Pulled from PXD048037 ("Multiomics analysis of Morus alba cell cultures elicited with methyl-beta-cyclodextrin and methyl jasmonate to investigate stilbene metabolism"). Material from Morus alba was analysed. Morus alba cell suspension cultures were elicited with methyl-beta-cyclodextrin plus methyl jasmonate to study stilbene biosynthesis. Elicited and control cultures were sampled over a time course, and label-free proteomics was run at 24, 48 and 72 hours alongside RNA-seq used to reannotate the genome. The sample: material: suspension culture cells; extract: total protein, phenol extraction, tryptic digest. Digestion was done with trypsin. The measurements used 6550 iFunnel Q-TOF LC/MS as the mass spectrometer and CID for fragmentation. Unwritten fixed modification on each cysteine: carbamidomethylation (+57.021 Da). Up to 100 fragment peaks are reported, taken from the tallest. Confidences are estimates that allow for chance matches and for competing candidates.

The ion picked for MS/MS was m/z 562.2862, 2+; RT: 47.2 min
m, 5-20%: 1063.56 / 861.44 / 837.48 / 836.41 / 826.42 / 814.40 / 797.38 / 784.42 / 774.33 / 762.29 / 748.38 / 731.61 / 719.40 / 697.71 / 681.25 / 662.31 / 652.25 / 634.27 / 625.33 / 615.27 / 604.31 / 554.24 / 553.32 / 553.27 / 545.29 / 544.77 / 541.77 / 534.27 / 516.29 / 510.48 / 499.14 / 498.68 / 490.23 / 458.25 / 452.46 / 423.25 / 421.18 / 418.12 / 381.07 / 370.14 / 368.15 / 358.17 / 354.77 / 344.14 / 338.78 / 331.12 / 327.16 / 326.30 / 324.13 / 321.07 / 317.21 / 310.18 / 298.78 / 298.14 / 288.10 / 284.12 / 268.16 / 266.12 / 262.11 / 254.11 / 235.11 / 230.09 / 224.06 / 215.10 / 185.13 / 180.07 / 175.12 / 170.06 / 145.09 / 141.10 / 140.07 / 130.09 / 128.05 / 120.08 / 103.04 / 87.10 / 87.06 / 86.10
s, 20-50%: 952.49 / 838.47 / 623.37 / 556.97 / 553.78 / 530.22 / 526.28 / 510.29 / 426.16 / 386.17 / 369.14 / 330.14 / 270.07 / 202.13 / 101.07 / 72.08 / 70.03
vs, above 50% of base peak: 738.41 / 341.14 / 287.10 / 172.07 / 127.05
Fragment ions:
- y2+, 310.18
- y3+, 423.25
- y4+, 510.29
- y5+, 623.37
- y6+, 738.41
- y7+, 837.48
- y8+, 952.49
- b2+, 172.07
- b3+, 287.10
- b4+, 386.17
- b8+, 814.40
- y1-NH3+, 130.09
- b3-NH3+, 270.07
- b4-H2O+, 368.15
- b4-NH3+, 369.14
- b8-NH3+, 797.38
- prec-H2O++, 553.27
- prec-NH3++, 553.78
- immonium V, 72.08
- immonium L/I, 86.10
- immonium N, 87.06
First choice: GNDVDLSLYK, 75%
Precursor neutral mass: 1122.558 Da